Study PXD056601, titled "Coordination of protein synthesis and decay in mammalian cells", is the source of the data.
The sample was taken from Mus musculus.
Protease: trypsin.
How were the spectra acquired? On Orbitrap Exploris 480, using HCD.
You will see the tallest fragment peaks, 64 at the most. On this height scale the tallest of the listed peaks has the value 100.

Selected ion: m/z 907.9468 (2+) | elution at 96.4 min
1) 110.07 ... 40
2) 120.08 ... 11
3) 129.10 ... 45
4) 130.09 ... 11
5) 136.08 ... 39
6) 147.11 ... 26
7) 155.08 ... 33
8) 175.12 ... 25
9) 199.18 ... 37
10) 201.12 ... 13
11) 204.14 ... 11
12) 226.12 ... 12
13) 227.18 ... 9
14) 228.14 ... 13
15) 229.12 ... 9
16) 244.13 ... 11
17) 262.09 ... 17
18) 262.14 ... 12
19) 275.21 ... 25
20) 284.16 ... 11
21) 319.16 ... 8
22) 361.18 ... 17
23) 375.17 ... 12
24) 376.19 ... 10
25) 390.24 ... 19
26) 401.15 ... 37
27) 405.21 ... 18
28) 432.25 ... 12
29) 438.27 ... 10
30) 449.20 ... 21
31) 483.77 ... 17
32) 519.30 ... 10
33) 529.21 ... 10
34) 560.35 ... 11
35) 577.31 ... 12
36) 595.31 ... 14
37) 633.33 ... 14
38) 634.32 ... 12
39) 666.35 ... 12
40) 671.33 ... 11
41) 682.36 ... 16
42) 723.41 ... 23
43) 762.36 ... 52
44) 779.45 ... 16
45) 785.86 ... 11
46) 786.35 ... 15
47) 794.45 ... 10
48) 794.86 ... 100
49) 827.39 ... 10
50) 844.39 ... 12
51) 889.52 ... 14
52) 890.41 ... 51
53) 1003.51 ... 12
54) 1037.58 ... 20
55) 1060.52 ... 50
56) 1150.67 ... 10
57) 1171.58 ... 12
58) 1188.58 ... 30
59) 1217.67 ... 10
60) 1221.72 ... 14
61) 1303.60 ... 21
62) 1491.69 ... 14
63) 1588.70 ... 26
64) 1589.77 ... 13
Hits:
1. IIPGMDQGLQGAC[Carbamidomethyl]IGER (99%)
Mods: carbamidomethylation on C13
Bond coverage: 10 of 16
Measured neutral mass: 1813.879 Da
Ions assigned:
175.12	y1
361.18	y3
762.36	y7
890.41	y8
1003.51	y9
1060.52	y10
1188.58	y11
1303.60	y12
1491.69	y14
1588.70	y15
794.86	y15^2+
227.18	b2
785.86	y15-H2O^2+
786.35	y15-NH3^2+
199.18	a2
401.15	internal PGMD